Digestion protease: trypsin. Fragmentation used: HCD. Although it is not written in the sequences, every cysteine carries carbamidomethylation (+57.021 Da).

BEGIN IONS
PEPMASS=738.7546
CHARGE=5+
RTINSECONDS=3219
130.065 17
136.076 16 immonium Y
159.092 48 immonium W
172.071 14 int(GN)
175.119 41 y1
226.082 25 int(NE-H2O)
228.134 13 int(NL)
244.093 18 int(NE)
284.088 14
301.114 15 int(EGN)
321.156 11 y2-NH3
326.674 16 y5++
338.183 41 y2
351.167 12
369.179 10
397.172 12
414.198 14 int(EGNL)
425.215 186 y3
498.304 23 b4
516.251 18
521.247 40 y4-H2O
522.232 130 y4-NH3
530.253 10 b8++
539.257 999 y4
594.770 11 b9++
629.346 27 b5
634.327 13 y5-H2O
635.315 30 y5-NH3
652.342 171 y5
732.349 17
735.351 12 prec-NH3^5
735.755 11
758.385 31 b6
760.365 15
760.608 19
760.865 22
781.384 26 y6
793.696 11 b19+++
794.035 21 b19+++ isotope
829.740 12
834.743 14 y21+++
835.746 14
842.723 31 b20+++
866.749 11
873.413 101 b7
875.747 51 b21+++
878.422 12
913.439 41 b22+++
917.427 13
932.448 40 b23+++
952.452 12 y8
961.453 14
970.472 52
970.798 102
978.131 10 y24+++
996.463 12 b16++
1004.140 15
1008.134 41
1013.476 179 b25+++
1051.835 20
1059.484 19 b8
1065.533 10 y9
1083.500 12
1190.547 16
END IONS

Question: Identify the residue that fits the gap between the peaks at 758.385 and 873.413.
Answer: Spacing 115.028 -> aspartate (D), residue mass 115.027.

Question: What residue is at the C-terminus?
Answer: Arginine, R.

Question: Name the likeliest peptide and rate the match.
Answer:
#1 LRVEMEDWEGNLRYAEYSHFVLGNELNSYR	firm, 99%

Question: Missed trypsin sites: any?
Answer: Number missed: 2, directly after R2 and R13.

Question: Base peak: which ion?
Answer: The peak at m/z 539.257 is the ion y4, which here means the last 4 residues (NSYR), charge 1+.

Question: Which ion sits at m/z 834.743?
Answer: The signal at m/z 834.743 corresponds to y21+++, namely the last 21 residues (GNLRYAEYSHFVLGNELNSYR), charge 3+.